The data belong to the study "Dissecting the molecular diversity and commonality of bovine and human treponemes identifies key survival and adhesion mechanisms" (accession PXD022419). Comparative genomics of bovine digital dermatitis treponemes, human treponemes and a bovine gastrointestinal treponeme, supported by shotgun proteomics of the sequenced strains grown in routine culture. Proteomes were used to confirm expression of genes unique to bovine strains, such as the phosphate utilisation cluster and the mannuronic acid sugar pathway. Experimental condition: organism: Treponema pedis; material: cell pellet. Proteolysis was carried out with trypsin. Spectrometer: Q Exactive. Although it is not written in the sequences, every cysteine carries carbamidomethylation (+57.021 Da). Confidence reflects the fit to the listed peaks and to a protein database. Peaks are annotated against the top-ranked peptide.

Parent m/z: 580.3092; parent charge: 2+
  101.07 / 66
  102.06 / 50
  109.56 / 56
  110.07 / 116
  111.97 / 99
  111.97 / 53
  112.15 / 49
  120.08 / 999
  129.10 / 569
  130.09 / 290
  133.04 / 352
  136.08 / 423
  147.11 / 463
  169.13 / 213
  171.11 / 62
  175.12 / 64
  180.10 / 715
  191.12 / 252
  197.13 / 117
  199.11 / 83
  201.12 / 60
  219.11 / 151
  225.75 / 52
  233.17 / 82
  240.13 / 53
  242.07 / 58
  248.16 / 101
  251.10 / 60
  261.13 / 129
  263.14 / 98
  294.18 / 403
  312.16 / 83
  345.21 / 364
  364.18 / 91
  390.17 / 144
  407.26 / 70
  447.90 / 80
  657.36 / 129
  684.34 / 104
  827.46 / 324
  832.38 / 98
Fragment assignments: 102.06: imm(E); 120.08: imm(F); 129.10: y1-H2O; 130.09: y1-NH3; 136.08: imm(Y); 147.11: y1; 197.13: b2-CH4SO; 261.13: b2; 294.18: y2; 364.18: int(LSY); 390.17: b3; 407.26: y3; 657.36: y5
Best hit: IM(+15.99)ELSYIFK
Probability: 0.99
Theoretical neutral mass: 1158.5995 Da | Precursor mass error: +3.8 ppm | Intensity explained: 50% | Backbone bonds with an ion: 6 of 8 | Protein: DHH super (TPE_0165, S6A2I0) | Measured neutral mass: 1158.604 Da | Order taken from the database: I1-M2, S5-Y6